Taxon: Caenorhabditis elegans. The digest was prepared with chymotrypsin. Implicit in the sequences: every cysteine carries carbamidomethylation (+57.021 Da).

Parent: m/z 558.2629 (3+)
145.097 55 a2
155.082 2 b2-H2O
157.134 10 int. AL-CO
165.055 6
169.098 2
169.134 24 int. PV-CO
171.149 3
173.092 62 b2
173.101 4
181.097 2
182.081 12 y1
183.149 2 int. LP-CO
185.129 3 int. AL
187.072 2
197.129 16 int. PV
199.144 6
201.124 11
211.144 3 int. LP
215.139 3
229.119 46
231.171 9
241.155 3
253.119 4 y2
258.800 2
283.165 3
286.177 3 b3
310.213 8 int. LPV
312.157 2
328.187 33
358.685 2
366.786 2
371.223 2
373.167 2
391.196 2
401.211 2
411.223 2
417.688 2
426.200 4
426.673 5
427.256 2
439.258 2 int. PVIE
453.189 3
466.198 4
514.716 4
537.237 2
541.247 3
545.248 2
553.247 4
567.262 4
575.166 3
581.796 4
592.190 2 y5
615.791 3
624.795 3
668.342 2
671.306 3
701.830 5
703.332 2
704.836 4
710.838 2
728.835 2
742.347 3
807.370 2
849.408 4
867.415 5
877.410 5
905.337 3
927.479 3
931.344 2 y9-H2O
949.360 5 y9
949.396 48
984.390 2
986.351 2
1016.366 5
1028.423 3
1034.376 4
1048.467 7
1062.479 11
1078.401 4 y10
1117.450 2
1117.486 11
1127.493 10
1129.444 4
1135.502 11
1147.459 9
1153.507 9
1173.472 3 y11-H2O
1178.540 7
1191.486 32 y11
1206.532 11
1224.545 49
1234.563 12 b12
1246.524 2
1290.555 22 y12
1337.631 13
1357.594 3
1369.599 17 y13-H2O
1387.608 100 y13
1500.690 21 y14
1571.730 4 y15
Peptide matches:
* TALPVIETQAGDVSAY with a calcium ion in place of two protons (+37.947 Da) (unlocalised) (highly likely, 90%)
Source protein: ATP synthase subunit alpha, mitochondrial (atp-1, Q9XXK1); Neutral mass: 1671.767 Da